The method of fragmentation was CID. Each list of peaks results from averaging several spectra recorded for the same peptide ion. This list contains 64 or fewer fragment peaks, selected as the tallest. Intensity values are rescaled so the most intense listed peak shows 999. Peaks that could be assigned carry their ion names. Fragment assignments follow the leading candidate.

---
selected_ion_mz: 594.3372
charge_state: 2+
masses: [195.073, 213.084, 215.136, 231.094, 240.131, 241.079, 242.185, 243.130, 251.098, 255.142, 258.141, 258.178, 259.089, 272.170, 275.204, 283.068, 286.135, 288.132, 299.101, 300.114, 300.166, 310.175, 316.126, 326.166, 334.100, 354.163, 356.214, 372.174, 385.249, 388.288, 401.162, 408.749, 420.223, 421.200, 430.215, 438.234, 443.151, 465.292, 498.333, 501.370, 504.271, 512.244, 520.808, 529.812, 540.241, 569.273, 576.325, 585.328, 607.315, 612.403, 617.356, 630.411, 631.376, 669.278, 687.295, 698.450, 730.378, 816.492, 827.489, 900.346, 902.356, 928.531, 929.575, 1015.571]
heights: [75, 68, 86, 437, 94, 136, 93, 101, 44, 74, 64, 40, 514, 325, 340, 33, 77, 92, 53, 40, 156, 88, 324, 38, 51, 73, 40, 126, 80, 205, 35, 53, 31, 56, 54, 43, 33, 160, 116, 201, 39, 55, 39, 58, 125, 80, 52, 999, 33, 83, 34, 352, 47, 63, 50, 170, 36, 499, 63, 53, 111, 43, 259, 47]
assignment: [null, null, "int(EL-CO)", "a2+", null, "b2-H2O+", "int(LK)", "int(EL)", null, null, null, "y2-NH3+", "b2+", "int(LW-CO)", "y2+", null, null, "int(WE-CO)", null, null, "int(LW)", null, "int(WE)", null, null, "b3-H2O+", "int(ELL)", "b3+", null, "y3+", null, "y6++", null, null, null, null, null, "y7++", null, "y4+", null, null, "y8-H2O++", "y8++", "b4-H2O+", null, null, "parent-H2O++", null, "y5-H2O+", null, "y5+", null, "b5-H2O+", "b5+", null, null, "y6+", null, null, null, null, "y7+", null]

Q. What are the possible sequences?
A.
- EELWELLKK	0.99